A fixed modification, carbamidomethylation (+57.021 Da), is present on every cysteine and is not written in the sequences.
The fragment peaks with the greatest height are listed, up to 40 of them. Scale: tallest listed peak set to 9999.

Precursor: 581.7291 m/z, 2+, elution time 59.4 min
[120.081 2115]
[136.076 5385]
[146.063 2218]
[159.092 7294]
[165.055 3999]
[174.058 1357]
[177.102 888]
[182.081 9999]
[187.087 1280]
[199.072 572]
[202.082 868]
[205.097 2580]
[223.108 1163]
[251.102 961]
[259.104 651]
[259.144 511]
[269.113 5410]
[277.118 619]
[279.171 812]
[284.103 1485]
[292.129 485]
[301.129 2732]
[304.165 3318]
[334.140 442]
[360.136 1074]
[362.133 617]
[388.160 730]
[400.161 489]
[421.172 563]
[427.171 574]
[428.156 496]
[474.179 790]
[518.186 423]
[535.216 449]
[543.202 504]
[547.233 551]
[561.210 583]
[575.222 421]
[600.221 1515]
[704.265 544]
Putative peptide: [Acetyl]-MWNSGFESY
Estimated probability: 0.99
PTMs: acetylation on the N-terminus
Error: -0.1 ppm
Matched intensity: 74%
Bond coverage: 6 of 8
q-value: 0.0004
Protein: Replication protein A 32 kDa subunit (RPA2, P15927)
Organism: Homo sapiens
Measured neutral mass: 1161.444 Da
Order taken from the database: G5-E7
Fragment assignments:
  120.081 immonium F
  136.076 immonium Y
  146.063 a1
  159.092 immonium W
  174.058 b1
  177.102 GF-28 internal
  182.081 y1
  202.082 NS internal
  205.097 GF internal
  251.102 y2-18
  259.104 NSG internal
  269.113 y2
  277.118 FE internal
  292.129 SGF internal
  301.129 WN internal
  334.140 GFE internal
  360.136 b2
  388.160 WNS internal
  421.172 SGFE internal
  474.179 b3
  543.202 b4-18
  561.210 b4
  600.221 b5-18

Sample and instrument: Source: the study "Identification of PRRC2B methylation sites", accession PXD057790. Derived from Homo sapiens. Sample details: strain: HEK 293T; extract: chymotrypsin digest. Peptides were generated by digestion with chymotrypsin. The fragmentation method was HCD, and the measurements were made on Q Exactive.